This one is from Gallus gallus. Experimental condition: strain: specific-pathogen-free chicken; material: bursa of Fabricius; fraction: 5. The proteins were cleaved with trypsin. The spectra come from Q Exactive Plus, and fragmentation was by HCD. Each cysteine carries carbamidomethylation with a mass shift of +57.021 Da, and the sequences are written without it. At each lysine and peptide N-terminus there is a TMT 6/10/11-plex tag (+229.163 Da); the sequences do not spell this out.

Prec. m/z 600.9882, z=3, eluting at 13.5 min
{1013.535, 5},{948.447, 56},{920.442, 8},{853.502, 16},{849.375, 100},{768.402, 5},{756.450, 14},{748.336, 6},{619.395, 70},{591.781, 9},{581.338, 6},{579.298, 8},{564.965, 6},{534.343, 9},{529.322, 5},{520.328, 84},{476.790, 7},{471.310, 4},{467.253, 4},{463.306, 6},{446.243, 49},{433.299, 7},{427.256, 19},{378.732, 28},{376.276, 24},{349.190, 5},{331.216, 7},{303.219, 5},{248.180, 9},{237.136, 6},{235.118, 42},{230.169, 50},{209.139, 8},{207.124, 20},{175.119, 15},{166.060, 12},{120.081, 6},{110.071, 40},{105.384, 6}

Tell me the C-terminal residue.
K = lysine.

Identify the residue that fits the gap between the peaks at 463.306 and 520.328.
Here the gap is 57.022, a match for glycine (G) with its residue mass of 57.021.

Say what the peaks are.
376.28 (y1 +K); 463.31 (y2 +S); 520.33 (y3 +G); 619.40 (y4 +V); 756.45 (y5 +H); 378.73 (y5 2+); 853.50 (y6 +P); 427.26 (y6 2+); 476.79 (y7 2+ +V); 331.22 (b1 +T); 446.24 (b2 +N[Deamidated]); 849.38 (b7); 948.45 (b8 +V); 591.78 (b10 2+ +PH); 303.22 (a1); 920.44 (a8); 207.12 (int PH-CO); 209.14 (int HV-CO); 235.12 (int PH); 237.14 (int HV); 110.07 (H immonium); 230.17 (tag ion)

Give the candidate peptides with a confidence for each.
TN[Deamidated]SGSGDVPHVGSK
Est. probability: 98%
Other candidates: none

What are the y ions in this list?
y1, y2, y3, y4, y5, y6 and y7.

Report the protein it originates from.
RNA-binding protein 33 (RBM33, A0A8V1A2D8), residues 996 to 1009.